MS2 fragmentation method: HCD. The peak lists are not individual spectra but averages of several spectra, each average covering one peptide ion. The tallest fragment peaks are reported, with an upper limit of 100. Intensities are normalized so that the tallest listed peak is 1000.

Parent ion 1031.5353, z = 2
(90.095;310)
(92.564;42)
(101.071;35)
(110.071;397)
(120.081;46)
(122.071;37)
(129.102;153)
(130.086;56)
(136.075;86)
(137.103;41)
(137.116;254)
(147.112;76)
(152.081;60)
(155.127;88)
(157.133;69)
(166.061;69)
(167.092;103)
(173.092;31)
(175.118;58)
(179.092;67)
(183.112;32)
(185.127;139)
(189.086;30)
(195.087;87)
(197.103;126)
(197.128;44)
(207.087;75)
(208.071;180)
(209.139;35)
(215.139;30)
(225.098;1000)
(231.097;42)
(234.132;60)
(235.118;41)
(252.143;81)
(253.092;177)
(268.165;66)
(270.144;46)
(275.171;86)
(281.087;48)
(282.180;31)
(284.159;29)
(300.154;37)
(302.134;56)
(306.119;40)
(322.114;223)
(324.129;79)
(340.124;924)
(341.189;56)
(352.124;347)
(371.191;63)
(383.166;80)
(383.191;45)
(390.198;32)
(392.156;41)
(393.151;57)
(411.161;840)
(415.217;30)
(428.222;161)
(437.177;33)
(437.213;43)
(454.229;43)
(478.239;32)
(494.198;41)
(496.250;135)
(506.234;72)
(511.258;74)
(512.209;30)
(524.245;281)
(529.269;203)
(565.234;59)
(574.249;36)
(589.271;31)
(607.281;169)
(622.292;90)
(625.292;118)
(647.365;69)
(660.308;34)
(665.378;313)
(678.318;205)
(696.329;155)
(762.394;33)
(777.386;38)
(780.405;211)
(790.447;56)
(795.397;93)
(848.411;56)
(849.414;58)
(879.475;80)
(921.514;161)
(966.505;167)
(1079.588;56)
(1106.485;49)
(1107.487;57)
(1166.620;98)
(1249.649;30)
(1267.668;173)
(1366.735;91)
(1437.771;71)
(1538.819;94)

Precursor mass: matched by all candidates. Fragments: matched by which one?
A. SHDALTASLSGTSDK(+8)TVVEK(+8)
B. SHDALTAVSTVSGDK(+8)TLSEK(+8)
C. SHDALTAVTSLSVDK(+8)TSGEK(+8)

SHDALTAVTSLSVDK(+8)TSGEK(+8), option C. Totals of matched b and y ions: 14 for A, 15 for B and 21 for C.

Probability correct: 99%
Peaks accounted for: 155.127 y1; 341.189 y3; 428.222 y4; 529.269 y5; 665.378 y6; 780.405 y7; 879.475 y8; 966.505 y9; 1079.588 y10; 1166.620 y11; 1267.668 y12; 1366.735 y13; 1437.771 y14; 1538.819 y15; 225.098 b2; 340.124 b3; 411.161 b4; 524.245 b5; 625.292 b6; 696.329 b7; 795.397 b8; 137.116 y1-H2O; 511.258 y5-H2O; 647.365 y6-H2O; 762.394 y7-H2O; 1249.649 y12-H2O; 207.087 b2-H2O; 322.114 b3-H2O; 393.151 b4-H2O; 506.234 b5-H2O; 607.281 b6-H2O; 678.318 b7-H2O; 777.386 b8-H2O; 197.103 a2; 383.166 a4; 496.250 a5; 157.133 int AL-CO; 173.092 int TA; 185.127 int AL; 189.086 int TS; 197.128 int LT-H2O; 215.139 int LT; 252.143 int DK(+8); 253.092 int HD; 300.154 int DAL; 302.134 int SVD; 324.129 int HDA; 415.217 int LSVD; 437.213 int HDAL; 110.071 imm H